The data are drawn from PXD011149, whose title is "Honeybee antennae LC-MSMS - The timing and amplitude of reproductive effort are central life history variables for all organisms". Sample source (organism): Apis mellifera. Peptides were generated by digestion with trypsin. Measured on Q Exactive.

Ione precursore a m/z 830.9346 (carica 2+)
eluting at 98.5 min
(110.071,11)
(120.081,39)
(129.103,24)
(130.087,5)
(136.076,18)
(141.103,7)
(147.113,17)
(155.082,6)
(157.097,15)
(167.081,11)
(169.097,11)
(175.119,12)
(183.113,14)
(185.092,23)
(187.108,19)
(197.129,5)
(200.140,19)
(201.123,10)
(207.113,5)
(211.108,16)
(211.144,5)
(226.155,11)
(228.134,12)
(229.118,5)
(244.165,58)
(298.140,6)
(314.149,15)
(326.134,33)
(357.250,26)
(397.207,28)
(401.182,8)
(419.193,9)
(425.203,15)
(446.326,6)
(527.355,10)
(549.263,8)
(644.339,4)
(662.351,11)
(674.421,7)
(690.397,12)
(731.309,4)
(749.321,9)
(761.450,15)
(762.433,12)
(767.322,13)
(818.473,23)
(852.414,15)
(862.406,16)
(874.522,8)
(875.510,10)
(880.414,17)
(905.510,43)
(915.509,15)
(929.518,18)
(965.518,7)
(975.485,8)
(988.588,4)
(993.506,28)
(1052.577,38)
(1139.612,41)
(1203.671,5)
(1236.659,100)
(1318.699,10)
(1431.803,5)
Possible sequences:
1. (pyro)-QVDVPSFSGSFGILPK (confidence 0.99)
Mods: cyclisation to pyroglutamate on the N-terminus | Theoretical neutral mass: 1659.8508 Da | Mass error: +2.3 ppm | Matched intensity: 62% | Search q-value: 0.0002 | Source protein: ATP synthase F(1) complex subunit delta, mitochondrial (552682, A0A7M7LK79) | Observed mass: 1659.855 Da
Labelled peaks: 120.081: imm. F | 129.103: y(1)-H2O | 130.087: y(1)-NH3 | 147.113: y(1) | 157.097: int(PS-CO) | 167.081: int(PS-H2O) | 183.113: a(2) | 185.092: int(PS) | 197.129: int(VP) | 211.108: b(2) | 211.144: int(LP) | 226.155: y(2)-H2O | 244.165: y(2) | 298.140: a(3) | 326.134: b(3) | 357.250: y(3) | 397.207: a(4) | 419.193: int(PSFS) | 425.203: b(4) | 527.355: y(5) | 674.421: y(6) | 761.450: y(7) | 818.473: y(8) | 905.510: y(9) | 1052.577: y(10) | 1139.612: y(11) | 1236.659: y(12) | 1318.699: y(13)-NH3